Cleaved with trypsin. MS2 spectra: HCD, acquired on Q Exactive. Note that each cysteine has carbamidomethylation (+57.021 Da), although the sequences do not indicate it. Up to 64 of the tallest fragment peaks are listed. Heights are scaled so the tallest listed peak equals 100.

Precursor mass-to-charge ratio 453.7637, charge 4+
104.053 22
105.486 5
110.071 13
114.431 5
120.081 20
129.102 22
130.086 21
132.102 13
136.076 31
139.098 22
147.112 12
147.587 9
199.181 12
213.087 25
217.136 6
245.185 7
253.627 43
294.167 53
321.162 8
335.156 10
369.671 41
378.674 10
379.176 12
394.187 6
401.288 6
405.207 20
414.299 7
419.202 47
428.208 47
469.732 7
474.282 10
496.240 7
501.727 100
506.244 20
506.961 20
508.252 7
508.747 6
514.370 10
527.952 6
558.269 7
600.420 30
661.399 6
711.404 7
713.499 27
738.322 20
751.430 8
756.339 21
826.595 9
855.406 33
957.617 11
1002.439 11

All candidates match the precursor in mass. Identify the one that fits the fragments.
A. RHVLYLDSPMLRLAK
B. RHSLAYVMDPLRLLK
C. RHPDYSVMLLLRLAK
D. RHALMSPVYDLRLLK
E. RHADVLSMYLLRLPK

Choice C (RHPDYSVMLLLRLAK).

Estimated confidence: 0.99
Ion assignments:
  104.053 Imm-M
  110.071 Imm-H
  129.102 y1-H2O
  130.086 y1-NH3
  136.076 Imm-Y
  147.112 y1
  147.587 b2++
  213.087 int(PD)
  253.627 b4++
  294.167 b2
  335.156 b5++
  369.671 b6-H2O++
  378.674 b6++
  419.202 b7-H2O++
  428.208 b7++
  506.244 b4
  506.961 y13+++
  600.420 y5
  711.404 y12++
  713.499 y6
  738.322 b6-H2O
  751.430 y13-NH3++
  756.339 b6
  826.595 y7
  855.406 b7
  957.617 y8